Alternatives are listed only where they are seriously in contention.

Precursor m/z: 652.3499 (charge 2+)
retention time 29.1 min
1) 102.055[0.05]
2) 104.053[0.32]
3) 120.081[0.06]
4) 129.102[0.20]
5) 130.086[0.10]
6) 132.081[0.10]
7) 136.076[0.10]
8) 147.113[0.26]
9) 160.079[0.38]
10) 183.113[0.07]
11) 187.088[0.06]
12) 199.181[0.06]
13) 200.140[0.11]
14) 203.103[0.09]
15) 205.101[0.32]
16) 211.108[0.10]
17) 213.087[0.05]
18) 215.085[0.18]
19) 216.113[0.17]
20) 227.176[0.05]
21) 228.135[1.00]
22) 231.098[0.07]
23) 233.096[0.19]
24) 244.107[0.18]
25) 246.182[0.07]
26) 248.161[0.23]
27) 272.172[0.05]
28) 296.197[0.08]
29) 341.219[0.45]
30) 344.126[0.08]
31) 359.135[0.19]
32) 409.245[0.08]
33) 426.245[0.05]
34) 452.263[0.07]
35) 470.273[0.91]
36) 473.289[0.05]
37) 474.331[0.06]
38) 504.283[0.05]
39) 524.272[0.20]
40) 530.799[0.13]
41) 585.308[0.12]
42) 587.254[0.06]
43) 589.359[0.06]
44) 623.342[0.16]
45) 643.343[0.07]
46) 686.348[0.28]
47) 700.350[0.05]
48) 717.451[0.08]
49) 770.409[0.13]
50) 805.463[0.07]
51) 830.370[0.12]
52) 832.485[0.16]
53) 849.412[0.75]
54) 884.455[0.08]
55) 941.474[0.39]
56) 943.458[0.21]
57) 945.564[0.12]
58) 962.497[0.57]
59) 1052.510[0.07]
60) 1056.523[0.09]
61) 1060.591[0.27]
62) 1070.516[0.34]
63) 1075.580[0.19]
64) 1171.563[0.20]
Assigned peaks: 147.11 = y1 +K, 248.16 = y2 +T, 474.33 = y4 +II, 589.36 = y5 +D, 717.45 = y6 +K, 832.49 = y7 +D, 945.56 = y8 +L, 473.29 = y8 2+, 1060.59 = y9 +D, 530.80 = y9 2+, 244.11 = b2 +GW, 359.14 = b3 +D, 587.25 = b5 +LD, 830.37 = b7 +KD, 943.46 = b8 +I, 1056.52 = b9 +I, 129.10 = y1-H2O, 130.09 = y1-NH3, 216.11 = a2, 643.34 = parent-H2O 2+
Potential peptides:
- GWDLDKDIITK: 0.99
Modified residues: none
Molecular formula: C59H94N14O19
Theoretical neutral mass: 1302.6820 Da
From protein: Endonuclease III (nth, F0RAI7)
Taxon: Cellulophaga lytica
Neutral mass: 1302.685 Da
Order taken from the database: G1-W2
Likely also present: MTEGNFVDYVK/2 at m/z 651.81, with 233.10 = b2, 246.18 = y2, 409.25 = y3, 524.27 = y4, 623.34 = y5, 770.41 = y6, 884.46 = y7, 941.47 = y8, 1070.52 = y9, 1171.56 = y10

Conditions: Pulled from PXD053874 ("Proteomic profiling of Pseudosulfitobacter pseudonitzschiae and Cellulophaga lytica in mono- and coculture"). Species listed for the study: Cellulophaga lytica and Pseudosulfitobacter pseudonitzschiae. Experimental condition: material: cells from agar colonies; medium: RMAR agar (1.2% agar). Enzyme: trypsin. Tandem mass spectra were obtained on Orbitrap Exploris 480 by means of HCD fragmentation.